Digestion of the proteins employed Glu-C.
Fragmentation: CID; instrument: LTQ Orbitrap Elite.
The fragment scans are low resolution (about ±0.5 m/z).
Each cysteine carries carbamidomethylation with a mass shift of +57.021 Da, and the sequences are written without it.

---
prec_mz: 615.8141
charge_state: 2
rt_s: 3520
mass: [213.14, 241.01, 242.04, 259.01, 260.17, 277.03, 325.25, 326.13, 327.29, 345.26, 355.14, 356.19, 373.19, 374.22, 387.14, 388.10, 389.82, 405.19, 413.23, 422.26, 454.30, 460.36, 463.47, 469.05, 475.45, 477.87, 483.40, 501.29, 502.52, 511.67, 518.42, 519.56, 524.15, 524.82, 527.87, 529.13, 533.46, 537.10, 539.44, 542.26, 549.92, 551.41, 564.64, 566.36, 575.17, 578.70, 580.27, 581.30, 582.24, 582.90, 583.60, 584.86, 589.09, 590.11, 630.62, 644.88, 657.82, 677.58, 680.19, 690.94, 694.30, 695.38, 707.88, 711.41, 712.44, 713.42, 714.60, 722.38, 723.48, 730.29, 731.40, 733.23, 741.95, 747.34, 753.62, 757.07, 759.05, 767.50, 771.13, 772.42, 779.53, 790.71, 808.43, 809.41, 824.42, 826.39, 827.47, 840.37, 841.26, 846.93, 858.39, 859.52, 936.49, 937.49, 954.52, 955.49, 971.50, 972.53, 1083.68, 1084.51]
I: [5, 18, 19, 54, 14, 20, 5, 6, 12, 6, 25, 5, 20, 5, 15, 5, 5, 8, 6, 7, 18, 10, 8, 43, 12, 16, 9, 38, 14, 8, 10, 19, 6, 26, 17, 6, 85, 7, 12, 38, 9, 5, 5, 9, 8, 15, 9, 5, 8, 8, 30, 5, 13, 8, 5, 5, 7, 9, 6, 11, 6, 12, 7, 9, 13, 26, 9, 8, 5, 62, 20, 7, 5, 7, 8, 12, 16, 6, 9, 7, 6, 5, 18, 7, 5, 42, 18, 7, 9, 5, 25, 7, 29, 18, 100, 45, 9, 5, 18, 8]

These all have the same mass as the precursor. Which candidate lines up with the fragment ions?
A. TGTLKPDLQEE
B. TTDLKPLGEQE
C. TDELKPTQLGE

A. Ion matches (b and y): 16 for A, 7 for B and 4 for C.

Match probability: 99%
Explained peaks: 277.03 -> y2+; 405.19 -> y3+; 730.29 -> y6+; 858.39 -> y7+; 971.50 -> y8+; 373.19 -> b4+; 501.29 -> b5+; 713.42 -> b7+; 826.39 -> b8+; 954.52 -> b9+; 1083.68 -> b10+; 542.26 -> b10++; 387.14 -> y3-H2O+; 840.37 -> y7-H2O+; 242.04 -> b3-H2O+; 355.14 -> b4-H2O+; 580.27 -> b6-H2O+; 695.38 -> b7-H2O+; 808.43 -> b8-H2O+; 936.49 -> b9-H2O+; 345.26 -> a4+; 374.22 -> b4+ isotope; 714.60 -> b7+ isotope; 731.40 -> y6+ isotope; 827.47 -> b8+ isotope; 859.52 -> y7+ isotope; 955.49 -> b9+ isotope; 972.53 -> y8+ isotope; 1084.51 -> b10+ isotope